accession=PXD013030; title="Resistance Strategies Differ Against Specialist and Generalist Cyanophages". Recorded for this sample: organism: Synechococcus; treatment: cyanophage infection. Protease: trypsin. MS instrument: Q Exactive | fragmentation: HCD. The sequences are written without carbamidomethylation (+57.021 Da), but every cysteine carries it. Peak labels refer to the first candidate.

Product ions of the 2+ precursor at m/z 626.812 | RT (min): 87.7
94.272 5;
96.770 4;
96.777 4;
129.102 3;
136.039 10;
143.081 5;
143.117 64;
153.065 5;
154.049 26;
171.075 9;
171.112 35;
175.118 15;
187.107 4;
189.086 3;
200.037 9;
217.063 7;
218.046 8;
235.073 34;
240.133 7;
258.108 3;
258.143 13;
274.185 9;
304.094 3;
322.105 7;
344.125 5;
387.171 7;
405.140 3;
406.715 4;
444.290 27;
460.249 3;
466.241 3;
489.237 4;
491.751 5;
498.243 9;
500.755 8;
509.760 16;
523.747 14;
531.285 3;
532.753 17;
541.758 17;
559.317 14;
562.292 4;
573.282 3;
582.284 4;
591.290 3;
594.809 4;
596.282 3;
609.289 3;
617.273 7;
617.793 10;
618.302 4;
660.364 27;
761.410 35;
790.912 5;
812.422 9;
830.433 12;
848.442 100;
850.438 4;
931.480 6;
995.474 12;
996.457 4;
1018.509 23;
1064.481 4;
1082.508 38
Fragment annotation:
143.117,a_2+
171.075,internal ST-H2O
171.112,b_2+
175.118,y_1+
187.107,internal VS
189.086,internal ST
217.063,internal SM[Oxidation]-H2O
235.073,internal SM[Oxidation]
240.133,b_3-H2O+
258.143,b_3+
274.185,y_2+
304.094,internal SM[Oxidation]S-H2O
322.105,internal SM[Oxidation]S
387.171,b_4-H2O+
444.290,y_4+
466.241,y_9-CH4SO++
489.237,y_9-H2O++
498.243,y_9++
509.760,y_10-CH4SO++
532.753,y_10-H2O++
541.758,y_10++
559.317,y_5+
582.284,y_11-H2O++
591.290,y_11++
594.809,parent-CH4SO++
618.302,parent-NH3++
660.364,y_6+
761.410,y_7+
830.433,y_8-H2O+
848.442,y_8+
931.480,y_9-CH4SO+
995.474,y_9+
1018.509,y_10-CH4SO+
1082.508,y_10+
Best hit: AVSM[Oxidation]STTDGLVR (0.99)
Modified residues: oxidation on M4 | Matched intensity: 77% | Bond coverage: 10 of 11 | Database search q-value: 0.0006 | Precursor neutral mass: 1251.609 Da